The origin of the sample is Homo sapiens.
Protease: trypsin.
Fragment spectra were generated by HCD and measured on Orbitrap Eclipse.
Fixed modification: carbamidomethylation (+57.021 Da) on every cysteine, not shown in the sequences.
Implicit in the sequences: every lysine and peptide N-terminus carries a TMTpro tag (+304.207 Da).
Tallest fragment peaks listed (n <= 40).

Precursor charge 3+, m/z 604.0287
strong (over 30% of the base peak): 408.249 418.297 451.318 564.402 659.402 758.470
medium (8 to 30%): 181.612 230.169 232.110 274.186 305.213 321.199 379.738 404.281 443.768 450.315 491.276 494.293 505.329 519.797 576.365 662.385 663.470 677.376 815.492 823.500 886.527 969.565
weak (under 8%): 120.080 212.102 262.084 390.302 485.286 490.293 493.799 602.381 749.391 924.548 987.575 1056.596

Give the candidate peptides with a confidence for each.
LPSGVGATCVLK
Match confidence: 99%

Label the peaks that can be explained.
262.08 = internal-TC, 305.21 = whole tag, 390.30 = a1, 418.30 = b1, 451.32 = y1, 564.40 = y2, 602.38 = b3, 659.40 = b4, 663.47 = y3, 758.47 = b5, 815.49 = b6, 823.50 = y4, 886.53 = b7, 924.55 = y5, 969.57 = b8-H2O, 987.58 = b8

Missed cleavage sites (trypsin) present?
None present.